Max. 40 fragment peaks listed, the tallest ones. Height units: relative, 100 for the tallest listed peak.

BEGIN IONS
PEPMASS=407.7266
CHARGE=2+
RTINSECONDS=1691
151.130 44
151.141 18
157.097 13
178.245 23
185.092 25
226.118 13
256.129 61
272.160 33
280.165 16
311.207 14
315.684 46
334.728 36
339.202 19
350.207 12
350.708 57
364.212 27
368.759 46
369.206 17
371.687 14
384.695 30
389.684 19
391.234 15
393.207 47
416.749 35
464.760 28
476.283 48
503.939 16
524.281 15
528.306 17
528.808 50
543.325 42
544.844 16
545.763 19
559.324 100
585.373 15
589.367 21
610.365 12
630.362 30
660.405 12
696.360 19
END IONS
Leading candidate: SPAPAPKF
Estimated confidence: 99%
Elemental formula: C39H59N9O10
Precursor mass error: +0.2 ppm
Bond coverage: 4 of 7
From protein: Zyxin (ZYX, Q15942)
Measured neutral mass: 813.439 Da
Residues the ladder does not order: P4-A5, P6-F8
Peak identities:
a2	157.097
b2	185.092
b3	256.129
y5^2	280.165
y6^2	315.684
y7^2	364.212
y3	391.234
y5	559.324
y6	630.362

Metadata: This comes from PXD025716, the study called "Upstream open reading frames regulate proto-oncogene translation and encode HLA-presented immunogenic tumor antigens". This one is from Homo sapiens. Sample details: material: CD34-enriched hematopoietic progenitor cells from mobilized blood; clinical group: benign (no hematological malignancy); extract: HLA class I peptides (W6/32 immunoaffinity); method: nano-LC-MS/MS, Orbitrap Fusion Lumos, CID, positive. Proteolytic digestion was not part of the sample preparation. Fragmentation = CID.